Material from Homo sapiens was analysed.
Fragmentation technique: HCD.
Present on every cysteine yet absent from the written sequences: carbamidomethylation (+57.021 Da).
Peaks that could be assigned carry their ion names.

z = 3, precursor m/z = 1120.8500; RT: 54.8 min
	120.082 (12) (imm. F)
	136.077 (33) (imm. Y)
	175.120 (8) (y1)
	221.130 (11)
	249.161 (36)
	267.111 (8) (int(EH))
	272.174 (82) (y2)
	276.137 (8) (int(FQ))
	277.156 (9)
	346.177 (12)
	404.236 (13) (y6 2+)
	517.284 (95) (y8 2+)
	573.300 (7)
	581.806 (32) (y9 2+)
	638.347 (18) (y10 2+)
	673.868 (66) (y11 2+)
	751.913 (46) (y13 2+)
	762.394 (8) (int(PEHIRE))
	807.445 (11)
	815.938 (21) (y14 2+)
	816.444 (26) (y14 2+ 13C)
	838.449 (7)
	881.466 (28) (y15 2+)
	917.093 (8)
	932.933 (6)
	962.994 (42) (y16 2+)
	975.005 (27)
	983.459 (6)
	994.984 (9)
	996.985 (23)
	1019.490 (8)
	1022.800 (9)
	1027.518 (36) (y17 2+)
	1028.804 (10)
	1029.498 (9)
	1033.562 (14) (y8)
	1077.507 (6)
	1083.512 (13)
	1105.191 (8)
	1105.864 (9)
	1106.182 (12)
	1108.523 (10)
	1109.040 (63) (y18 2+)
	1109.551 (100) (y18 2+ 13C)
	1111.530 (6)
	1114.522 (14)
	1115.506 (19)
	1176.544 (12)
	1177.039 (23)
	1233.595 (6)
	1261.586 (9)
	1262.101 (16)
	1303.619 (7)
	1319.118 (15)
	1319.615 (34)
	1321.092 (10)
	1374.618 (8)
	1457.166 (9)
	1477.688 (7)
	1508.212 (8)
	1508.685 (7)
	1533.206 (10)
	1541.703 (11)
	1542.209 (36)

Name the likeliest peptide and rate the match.
YCTFQNGLCYEYMQGVALEPEHIREPR
Certainty: secure, 99%
Next best: none

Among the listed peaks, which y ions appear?
y1, y2, y6, y8, y9, y10, y11, y13, y14, y15, y16, y17 and y18.